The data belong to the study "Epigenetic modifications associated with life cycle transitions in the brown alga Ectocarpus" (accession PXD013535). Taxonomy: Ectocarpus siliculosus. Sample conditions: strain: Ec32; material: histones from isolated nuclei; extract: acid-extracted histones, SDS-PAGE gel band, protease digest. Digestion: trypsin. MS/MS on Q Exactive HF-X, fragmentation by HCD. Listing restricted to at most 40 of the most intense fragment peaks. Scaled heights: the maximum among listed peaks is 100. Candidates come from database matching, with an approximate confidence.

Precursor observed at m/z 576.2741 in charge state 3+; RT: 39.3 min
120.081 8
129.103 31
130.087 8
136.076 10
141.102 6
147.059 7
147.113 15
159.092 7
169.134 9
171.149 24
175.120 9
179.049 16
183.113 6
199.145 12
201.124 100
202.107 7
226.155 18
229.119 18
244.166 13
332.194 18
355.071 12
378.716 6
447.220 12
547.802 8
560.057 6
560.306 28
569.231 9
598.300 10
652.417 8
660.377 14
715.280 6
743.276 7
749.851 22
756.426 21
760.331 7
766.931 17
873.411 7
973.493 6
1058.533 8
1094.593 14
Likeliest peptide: DLSSEHGAC(+71.04)PVIDGQK
How sure: moderate
Measured neutral mass: 1725.800 Da
Fragment annotation: {"y(1)": 147.11, "y(3)": 332.19, "y(4)": 447.22, "y(5)": 560.31, "y(7)": 756.43, "y(7)^2+": 378.72, "y(10)": 1058.53, "y(11)^2+": 598.30, "y(14)^2+": 749.85, "b(2)": 229.12, "y(1)-H2O": 129.10, "y(1)-NH3": 130.09, "a(2)": 201.12}